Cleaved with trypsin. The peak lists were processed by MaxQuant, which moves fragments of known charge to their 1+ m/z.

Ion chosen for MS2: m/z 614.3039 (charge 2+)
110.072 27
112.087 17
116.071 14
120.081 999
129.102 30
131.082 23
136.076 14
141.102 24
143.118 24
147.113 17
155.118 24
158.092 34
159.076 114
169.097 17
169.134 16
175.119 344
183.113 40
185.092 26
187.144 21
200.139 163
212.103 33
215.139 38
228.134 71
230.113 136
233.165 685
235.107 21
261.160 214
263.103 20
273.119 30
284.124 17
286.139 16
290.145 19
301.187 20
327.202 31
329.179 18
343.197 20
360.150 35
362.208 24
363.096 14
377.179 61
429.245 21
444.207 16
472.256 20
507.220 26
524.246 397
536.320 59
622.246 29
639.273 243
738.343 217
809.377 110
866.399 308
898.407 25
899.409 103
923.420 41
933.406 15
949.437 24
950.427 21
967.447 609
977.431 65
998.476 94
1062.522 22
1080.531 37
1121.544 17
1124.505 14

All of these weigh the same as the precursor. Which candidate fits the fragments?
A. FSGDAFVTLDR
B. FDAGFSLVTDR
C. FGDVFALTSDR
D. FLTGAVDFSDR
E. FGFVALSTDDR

D: FLTGAVDFSDR. Matched b and y ions stand at 4 for A, 5 for B, 4 for C, 12 for D and 3 for E.

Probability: 99%
Peak identities:
imm(R-NH3) 112.09
imm(F) 120.08
TG-CO internal 131.08
y1-NH3 158.09
TG internal 159.08
y1 175.12
LT-CO internal 187.14
TGA-H2O internal 212.10
LT internal 215.14
GAV internal 228.13
TGA internal 230.11
a2 233.17
FS internal 235.11
b2 261.16
DF internal 263.10
y2-NH3 273.12
AVD internal 286.14
y2 290.15
TGAV internal 329.18
LTGA internal 343.20
y3-NH3 360.15
b3 362.21
y3 377.18
b5-H2O 472.26
y4-NH3 507.22
y4 524.25
y5-NH3 622.25
y5 639.27
y6 738.34
y7 809.38
y8 866.40
y9-H2O 949.44
y9-NH3 950.43
y9 967.45
y10-H2O 1062.52
y10 1080.53